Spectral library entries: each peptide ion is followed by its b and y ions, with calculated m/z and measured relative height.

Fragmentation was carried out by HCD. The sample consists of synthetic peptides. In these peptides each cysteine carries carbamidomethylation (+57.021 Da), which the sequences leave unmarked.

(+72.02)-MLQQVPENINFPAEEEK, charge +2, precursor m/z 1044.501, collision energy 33
1416.664[999] [y12] 702.330[668] [y6] 849.399[200] [y7] 963.442[149] [y8] 1515.733[102] [y13] 1190.569[86] [y10]
708.836[62] [y12++] 147.113[50] [y1] 534.241[45] [y4] 1076.526[43] [y9] 1319.611[30] [y11] 405.198[29] [y3]
276.155[24] [y2]

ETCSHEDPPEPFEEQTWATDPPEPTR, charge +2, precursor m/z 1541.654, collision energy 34
696.367[999] [y6] 859.289[118] [b7] 373.219[59] [y3] 744.262[49] [b6] 615.219[42] [b5] 175.119[23] [y1]

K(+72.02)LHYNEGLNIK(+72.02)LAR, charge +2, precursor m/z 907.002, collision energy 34
1362.738[999] [y11] 1199.674[869] [y10] 750.402[609] [y12++] 451.266[543] [b3] 956.589[347] [y8] 1499.797[213] [y12]
1085.631[206] [y9] 175.119[199] [y1] 786.483[138] [y6] 559.356[131] [y4] 314.207[97] [b2] 857.415[72] [b6]
359.240[68] [y3] 672.440[63] [y5] 1254.648[63] [b10] 728.373[61] [b5] 899.567[60] [y7] 246.156[59] [y2]
914.437[59] [b7] 806.944[53] [y13++] 614.330[50] [b4] 1141.564[39] [b9]

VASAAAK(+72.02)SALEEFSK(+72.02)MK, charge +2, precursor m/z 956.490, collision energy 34
1241.608[999] [y10] 1512.761[408] [y12] 258.145[400] [b3] 565.301[398] [y4] 1441.724[394] [y11] 1083.539[379] [y8]
1154.576[354] [y9] 970.455[301] [y7] 712.370[272] [y5] 478.269[261] [y3] 147.113[249] [y1] 171.113[222] [b2]
329.182[208] [b4] 400.219[146] [b5] 1583.799[139] [y13] 278.153[132] [y2] 471.256[100] [b6]

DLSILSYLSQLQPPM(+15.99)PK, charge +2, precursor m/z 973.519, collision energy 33
585.307[999] [y5] 316.150[196] [b3] 229.118[156] [b2] 244.166[131] [y2] 488.254[125] [y4] 1041.540[113] [y9]
429.234[101] [b4] 1154.624[84] [y10] 1404.719[58] [y12] 826.449[55] [y7] 713.365[53] [y6] 391.201[50] [y3]
147.113[40] [y1] 629.350[35] [b6] 1317.687[33] [y11] 1517.803[32] [y13] 792.414[30] [b7] 542.318[29] [b5]
954.508[23] [y8] 905.498[23] [b8] 992.530[19] [b9]

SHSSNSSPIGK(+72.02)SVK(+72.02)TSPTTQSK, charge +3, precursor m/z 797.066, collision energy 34
849.431[999] [y8] 661.352[860] [y6] 748.384[564] [y7] 1049.547[560] [y9] 225.098[359] [b2] 897.406[345] [b9]
687.269[329] [b7] 181.605[280] [y3++] 1235.648[259] [y11] 1148.616[204] [y10] 954.428[187] [b10] 463.251[151] [y4]
362.203[139] [y3] 513.205[126] [b5]

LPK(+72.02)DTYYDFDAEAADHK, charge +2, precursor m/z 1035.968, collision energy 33
979.426[999] [y16++] 1281.538[949] [y11] 284.172[775] [y2] 1118.475[710] [y10] 1003.448[631] [y9] 147.113[495] [y1]
411.260[449] [b3]

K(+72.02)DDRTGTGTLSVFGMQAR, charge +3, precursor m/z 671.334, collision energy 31
709.345[999] [y6] 175.119[663] [y1] 562.277[385] [y5] 895.445[363] [y8] 246.156[225] [y2] 559.278[193] [b10++]
502.736[186] [b9++] 808.413[182] [y7] 1008.530[175] [y9] 1004.464[140] [b9] 1204.580[122] [b11] 316.150[115] [b2]
903.417[111] [b8] 555.292[107] [y10++] 505.255[83] [y4] 374.215[69] [y3] 1109.577[66] [y10] 906.439[59] [y17++]
1117.548[58] [b10] 602.794[57] [b11++] 688.326[44] [b5] 294.143[43] [b4++] 819.893[31] [b15++] 452.212[30] [b8++]
404.710[25] [y7++] 662.838[25] [y13++] 281.642[22] [y5++] 883.923[18] [b16++] 1166.599[13] [y11] 423.701[13] [b7++]
745.348[12] [b6] 1303.649[10] [b12]

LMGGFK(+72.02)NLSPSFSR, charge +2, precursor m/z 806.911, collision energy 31
175.119[999] [y1] 680.336[952] [y6] 593.304[948] [y5] 907.463[602] [y8] 1107.579[455] [y9] 793.420[381] [y7]
1368.691[298] [y12] 359.175[240] [b4] 262.151[222] [y2] 496.251[177] [y4] 245.132[155] [b2] 1254.648[100] [y10]
1351.672[77] [b12] 454.235[71] [y8++] 506.243[65] [b5] 656.338[65] [y11++] 820.402[63] [b7] 933.486[56] [b8]
409.219[45] [y3] 302.153[44] [b3] 554.293[33] [y9++] 627.828[29] [y10++] 1311.669[23] [y11] 706.359[19] [b6]
1499.731[18] [y13] 1117.571[15] [b10] 1020.518[14] [b9] 559.289[10] [b10++]

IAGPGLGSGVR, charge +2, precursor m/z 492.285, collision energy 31
175.119[999] [y1] 371.714[363] [y8++] 475.262[282] [y5] 799.442[265] [y9] 870.479[198] [y10] 400.225[198] [y9++]
645.368[149] [y7] 185.128[143] [b2] 742.421[107] [y8] 242.150[67] [b3] 396.224[57] [b5] 418.241[54] [y4]
588.346[54] [y6] 435.743[20] [y10++] 274.187[9] [y2] 294.677[8] [y6++] 710.383[3] [b9] 323.188[2] [y7++]